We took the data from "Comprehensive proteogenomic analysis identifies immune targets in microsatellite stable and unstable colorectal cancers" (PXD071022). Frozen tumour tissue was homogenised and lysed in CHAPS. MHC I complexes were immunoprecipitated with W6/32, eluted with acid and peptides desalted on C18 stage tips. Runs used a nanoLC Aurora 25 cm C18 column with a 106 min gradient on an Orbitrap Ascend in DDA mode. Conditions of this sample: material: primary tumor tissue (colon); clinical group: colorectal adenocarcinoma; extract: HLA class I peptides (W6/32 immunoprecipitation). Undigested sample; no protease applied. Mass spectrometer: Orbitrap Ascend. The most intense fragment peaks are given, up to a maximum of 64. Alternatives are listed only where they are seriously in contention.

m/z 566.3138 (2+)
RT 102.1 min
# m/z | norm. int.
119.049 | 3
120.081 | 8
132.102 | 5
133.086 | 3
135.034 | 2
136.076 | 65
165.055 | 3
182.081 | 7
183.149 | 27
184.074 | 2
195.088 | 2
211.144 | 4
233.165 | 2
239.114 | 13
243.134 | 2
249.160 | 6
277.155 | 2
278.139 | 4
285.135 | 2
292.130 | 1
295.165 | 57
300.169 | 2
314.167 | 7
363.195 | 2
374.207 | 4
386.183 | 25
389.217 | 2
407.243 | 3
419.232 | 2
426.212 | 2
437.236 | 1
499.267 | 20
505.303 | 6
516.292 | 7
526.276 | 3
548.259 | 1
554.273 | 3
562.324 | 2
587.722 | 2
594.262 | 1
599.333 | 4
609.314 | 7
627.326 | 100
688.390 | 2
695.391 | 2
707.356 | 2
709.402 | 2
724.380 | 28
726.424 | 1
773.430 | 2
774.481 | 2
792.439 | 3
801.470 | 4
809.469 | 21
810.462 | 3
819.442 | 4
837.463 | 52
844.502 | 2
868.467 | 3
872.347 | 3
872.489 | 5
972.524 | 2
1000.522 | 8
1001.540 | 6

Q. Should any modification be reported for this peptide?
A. Nope.

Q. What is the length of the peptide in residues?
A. A total of 9 residues.

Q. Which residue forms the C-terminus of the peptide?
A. Leucine or isoleucine [L/I].

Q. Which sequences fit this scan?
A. THFLQPIYL [0.99]

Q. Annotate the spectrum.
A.
* 132.102 = y1
* 295.165 = y2
* 505.303 = y4
* 239.114 = b2
* 386.183 = b3
* 499.267 = b4
* 627.326 = b5
* 314.167 = b5++
* 724.380 = b6
* 837.463 = b7
* 419.232 = b7++
* 1000.522 = b8
* 277.155 = y2-H2O
* 609.314 = b5-H2O
* 707.356 = b6-NH3
* 599.333 = a5
* 809.469 = a7
* 183.149 = internal-PI-CO
* 211.144 = internal-PI
* 285.135 = internal-HF
* 374.207 = internal-PIY
* 389.217 = internal-FLQ
* 526.276 = internal-HFLQ
* 120.081 = F immonium
* 136.076 = Y immonium

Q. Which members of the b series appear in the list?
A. b2, b3, b4, b5, b6, b7 and b8.

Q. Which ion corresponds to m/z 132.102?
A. The identity of the m/z 132.102 peak is y1: the last residue (L), charge 1+.